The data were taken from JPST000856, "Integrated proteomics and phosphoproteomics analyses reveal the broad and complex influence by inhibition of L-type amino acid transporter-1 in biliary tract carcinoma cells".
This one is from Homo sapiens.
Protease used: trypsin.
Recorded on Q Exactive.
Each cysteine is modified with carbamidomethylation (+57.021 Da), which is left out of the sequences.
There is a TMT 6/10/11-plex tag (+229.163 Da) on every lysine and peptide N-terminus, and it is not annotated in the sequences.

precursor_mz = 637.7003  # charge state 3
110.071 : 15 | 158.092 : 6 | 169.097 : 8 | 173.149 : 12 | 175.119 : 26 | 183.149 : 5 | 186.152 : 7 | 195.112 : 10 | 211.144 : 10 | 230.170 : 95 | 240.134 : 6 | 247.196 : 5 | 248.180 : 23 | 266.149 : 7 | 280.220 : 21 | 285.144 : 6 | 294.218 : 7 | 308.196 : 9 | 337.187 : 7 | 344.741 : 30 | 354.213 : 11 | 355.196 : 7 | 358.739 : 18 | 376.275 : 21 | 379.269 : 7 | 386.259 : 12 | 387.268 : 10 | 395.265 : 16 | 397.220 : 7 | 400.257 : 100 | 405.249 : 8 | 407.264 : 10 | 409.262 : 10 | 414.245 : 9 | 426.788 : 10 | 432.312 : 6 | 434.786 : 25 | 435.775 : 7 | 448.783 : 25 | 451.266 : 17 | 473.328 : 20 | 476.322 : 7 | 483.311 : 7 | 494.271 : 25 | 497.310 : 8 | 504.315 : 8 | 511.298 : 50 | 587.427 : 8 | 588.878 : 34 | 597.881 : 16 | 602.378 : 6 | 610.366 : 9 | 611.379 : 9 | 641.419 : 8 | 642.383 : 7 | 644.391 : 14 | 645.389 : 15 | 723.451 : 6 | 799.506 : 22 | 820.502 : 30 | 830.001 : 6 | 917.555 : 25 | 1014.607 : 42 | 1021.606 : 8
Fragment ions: {"175.119": "y1", "414.245": "y4", "511.298": "y5", "610.366": "y6", "723.451": "y7", "820.502": "y8", "917.555": "y9", "1014.607": "y10", "587.427": "b1", "294.218": "b1 2+", "358.739": "b2 2+", "158.092": "y1-NH3", "397.220": "y4-NH3", "494.271": "y5-NH3", "799.506": "b3-H3PO4", "400.257": "b3-H3PO4 2+", "448.783": "b4-H3PO4 2+", "497.310": "b5-H3PO4 2+", "602.378": "b7-H3PO4 2+", "169.097": "PA internal", "183.149": "PL-CO internal", "195.112": "PP internal", "211.144": "PL internal", "240.134": "PAA internal", "266.149": "PPA internal", "308.196": "PPL internal", "337.187": "PPAA internal", "405.249": "PPPL internal", "407.264": "PPLV internal", "504.315": "PPPLV internal", "230.170": "cleaved tag"}
Assignment: KET(ph)PPPLVPPAAR
Match confidence: 99%
Modified residues: phosphorylation on T3
Molecular formula: C79[13C]8H146N19[15N]2O24P
Precursor error: -0.3 ppm
Matched intensity: 59%
Cleavages seen: 10 of 12
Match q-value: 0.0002
Protein match: Methylosome protein WDR77 (WDR77, Q9BQA1)
Location: 3-15
Precursor neutral mass: 1910.079 Da
Order not fixed by the main ion series: P10-A12